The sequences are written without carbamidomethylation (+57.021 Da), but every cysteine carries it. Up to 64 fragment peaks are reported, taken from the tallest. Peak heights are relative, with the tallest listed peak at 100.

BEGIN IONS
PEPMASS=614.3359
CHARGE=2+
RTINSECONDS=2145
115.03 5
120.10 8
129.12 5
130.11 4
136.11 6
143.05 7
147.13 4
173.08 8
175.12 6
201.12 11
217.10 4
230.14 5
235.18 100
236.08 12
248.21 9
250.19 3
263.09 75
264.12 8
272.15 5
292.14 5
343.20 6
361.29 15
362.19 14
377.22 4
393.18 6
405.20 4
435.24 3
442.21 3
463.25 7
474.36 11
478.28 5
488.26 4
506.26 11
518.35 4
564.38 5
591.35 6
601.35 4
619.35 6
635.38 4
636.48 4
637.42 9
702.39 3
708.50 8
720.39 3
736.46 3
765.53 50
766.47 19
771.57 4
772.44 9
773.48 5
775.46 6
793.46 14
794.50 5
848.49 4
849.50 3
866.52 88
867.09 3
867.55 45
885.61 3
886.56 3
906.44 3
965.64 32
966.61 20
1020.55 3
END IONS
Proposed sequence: DFVTGAYLLTK
Probability correct: 99%
Modifications: none
Formula: C58H90N12O17
Calculated monoisotopic mass: 1226.6547 Da
Error: +2.1 ppm
Share of listed intensity explained: 67%
Cleavages seen: 9 of 10
Taxon: Nitrosopumilus maritimus
Neutral mass: 1226.657 Da
Peak labels:
a2	235.18
y8	866.52
b2	263.09
y7	765.53
y9	965.64
y9 M+1	966.61
y7 M+1	766.47
y3	361.29
b3	362.19
y4	474.36
y5	637.42
y2	248.21
F immonium	120.10
y6	708.50
b4	463.25
y5-H2O	619.35
b6	591.35
Y immonium	136.11
y3-H2O	343.20
y1-H2O	129.12
y2-H2O	230.14
y1	147.13
y8-H2O	848.49
b7-H2O	736.46
a4	435.24

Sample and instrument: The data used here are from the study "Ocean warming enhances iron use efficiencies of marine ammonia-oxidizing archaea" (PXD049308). Sample from Nitrosopumilus maritimus SCM1. Sample conditions: strain: SCM1; material: whole cells; medium: trace metal clean medium with 1 mM ammonia. The protein sample was treated with trypsin for digestion. Spectrometer: Orbitrap Fusion. Expect fragment mass errors of up to 0.5 m/z.